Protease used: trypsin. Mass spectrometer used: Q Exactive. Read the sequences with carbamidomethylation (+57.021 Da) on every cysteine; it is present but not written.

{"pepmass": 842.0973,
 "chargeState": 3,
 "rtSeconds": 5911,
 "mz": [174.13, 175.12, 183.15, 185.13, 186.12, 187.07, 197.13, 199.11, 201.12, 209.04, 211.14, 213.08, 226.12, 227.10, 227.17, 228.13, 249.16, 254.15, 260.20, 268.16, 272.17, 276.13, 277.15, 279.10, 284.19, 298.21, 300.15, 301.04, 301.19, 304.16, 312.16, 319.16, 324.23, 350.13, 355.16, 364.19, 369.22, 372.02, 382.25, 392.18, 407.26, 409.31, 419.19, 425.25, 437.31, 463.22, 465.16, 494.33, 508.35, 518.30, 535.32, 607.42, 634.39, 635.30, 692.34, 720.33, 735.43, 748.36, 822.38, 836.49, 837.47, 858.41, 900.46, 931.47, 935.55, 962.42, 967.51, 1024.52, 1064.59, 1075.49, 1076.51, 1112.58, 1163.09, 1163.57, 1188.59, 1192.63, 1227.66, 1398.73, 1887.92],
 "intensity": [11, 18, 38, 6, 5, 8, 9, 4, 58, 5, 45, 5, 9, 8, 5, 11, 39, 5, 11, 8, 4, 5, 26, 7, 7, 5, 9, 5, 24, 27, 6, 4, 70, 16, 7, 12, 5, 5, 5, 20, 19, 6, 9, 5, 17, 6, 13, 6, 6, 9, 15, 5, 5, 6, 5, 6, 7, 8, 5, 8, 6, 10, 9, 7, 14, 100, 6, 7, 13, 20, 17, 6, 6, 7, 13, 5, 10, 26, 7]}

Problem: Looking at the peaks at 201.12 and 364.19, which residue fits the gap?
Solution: Taking the difference yields 163.07, in agreement with tyrosine (Y), residue mass 163.06.

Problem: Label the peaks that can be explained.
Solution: 201.12 b2 | 407.26 y3 | 535.32 y4 | 935.55 y8 | 1064.59 y9 | 364.19 b3 | 260.20 y2 | 1227.66 y10 | 518.30 y4-NH3 | 836.49 y7 | 268.16 y4++ | 931.47 y15++ | 1024.52 y17++ | 735.43 y6 | 634.39 y5

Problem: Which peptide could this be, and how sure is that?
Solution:
* TVYLDAYDIDKYEVTTVQFLK, secure

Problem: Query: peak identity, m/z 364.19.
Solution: The ion observed at m/z 364.19 is b3. It represents the first 3 residues (TVY), charge 1+.

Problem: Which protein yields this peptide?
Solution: Sulfatase-modifying factor enzyme-like domain-containing protein (NITMOv2_4541, A0A0K2GJ04), residues 83 to 103.

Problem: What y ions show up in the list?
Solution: y2, y3, y4, y5, y6, y7, y8, y9, y10, y15 and y17.

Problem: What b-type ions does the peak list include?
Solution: b2 and b3.